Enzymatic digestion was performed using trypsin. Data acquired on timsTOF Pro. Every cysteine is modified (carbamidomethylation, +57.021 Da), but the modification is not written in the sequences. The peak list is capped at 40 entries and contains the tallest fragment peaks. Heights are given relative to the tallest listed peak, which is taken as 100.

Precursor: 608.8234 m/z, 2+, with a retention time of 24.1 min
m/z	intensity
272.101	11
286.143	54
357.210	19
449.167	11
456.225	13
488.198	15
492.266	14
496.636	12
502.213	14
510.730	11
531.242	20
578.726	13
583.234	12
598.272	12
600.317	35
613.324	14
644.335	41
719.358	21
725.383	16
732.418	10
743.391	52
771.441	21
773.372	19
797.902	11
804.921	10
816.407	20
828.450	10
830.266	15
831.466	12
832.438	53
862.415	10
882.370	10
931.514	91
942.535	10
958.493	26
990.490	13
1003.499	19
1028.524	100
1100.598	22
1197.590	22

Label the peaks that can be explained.
719.358 y7+ | 832.438 y8+ | 931.514 y9+ | 286.143 b3+ | 613.324 b6+ | 828.450 b8+ | 1028.524 b10+ | 600.317 parent-NH3++

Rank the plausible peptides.
GQ[+0.9840]VVIDKSEAVA [confident, 98%]